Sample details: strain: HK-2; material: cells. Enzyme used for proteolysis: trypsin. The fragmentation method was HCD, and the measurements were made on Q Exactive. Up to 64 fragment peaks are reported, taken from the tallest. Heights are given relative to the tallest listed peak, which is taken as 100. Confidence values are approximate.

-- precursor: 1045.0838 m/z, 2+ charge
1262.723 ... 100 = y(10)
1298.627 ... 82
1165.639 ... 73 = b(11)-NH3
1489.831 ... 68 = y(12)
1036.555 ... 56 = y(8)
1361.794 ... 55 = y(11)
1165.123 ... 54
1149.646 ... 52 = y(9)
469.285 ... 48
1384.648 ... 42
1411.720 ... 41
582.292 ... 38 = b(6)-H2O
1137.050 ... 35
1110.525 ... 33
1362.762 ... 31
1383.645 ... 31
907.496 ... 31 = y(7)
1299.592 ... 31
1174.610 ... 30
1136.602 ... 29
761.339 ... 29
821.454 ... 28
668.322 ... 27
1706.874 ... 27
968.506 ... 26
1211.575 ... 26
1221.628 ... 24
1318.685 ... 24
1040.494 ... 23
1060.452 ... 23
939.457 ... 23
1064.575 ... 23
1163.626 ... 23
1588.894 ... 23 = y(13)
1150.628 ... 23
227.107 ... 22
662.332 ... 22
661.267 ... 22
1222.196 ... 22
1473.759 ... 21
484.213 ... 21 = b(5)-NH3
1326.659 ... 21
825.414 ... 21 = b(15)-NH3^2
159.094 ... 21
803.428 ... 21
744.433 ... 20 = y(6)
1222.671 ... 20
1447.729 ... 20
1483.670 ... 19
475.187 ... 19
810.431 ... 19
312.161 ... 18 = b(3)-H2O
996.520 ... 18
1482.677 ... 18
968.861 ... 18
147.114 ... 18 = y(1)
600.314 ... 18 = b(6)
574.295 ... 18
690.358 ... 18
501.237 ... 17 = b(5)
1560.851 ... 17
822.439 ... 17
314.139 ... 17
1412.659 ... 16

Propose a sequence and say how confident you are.
ESIGNVQVLLEYHIAYLK
Estimated confidence: 99%

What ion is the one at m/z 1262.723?
The ion y(10) gives the peak at m/z 1262.723; it corresponds to the last 10 residues (LLEYHIAYLK), charge 1+.

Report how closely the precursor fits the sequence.
The mass error is +13.2 ppm, as the calculated m/z is 1045.0700.

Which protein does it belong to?
RNA-binding protein FXR1 (FXR1, P51114), residues 342 to 359.

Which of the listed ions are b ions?
b5 and b6.